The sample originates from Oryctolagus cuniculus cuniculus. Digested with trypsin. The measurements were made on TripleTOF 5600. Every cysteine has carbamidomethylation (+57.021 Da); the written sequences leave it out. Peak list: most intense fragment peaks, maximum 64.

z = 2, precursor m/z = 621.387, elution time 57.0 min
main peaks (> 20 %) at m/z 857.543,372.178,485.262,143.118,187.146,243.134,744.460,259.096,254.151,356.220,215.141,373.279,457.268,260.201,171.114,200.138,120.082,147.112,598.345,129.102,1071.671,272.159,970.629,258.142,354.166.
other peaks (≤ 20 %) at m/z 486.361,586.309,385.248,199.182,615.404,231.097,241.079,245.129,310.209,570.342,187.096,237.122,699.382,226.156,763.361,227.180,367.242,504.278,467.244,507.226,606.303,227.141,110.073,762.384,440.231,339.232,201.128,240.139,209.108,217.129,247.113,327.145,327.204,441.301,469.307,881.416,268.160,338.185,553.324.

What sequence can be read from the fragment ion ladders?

Precursor m/z 621.387, charge 2+, neutral mass 1240.759 Da.

Start at 19.018 (water plus a proton) and follow the y series from the C-terminus:
y1 147.112: +128.094 = K
y2 260.201: +113.089 = L/I
y3 373.279: +113.078 = L/I
y4 486.361: +113.082 = L/I
y5 615.404: +129.043 = E
y6 744.460: +129.056 = E
y7 857.543: +113.083 = L/I
y8 970.629: +113.086 = L/I
y9 1071.671: +101.042 = T
Delta mass, final y ion to intact peptide (MH+): 170.10 = a mass that would fit A + V, or G + L/I

Here is the b series, read from the N-terminus and starting from a proton (1.007):
b2 171.114: +170.107 = a mass that would fit A + V, or G + L/I
b3 272.159: +101.045 = T
b4 385.248: +113.089 = L/I

From these steps alone: [gap 170.107]TLLEELLLK. Any L could be I.

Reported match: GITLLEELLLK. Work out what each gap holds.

Gap 170.107 -> GI (170.106)
Its calculated mass is 1240.764 Da, and the precursor gives 1240.759.

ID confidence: 99%
Fragment ions: 129.102 y1-H2O, 143.118 a2, 147.112 y1, 171.114 b2, 254.151 b3-H2O, 260.201 y2, 272.159 b3, 354.166 int LEE-H2O, 356.220 int LLE, 367.242 b4-H2O, 372.178 int LEE, 373.279 y3, 385.248 b4, 457.268 int TLLE, 469.307 int ELLL, 485.262 int LLEE, 486.361 y4, 615.404 y5, 744.460 y6, 857.543 y7, 970.629 y8, 1071.671 y9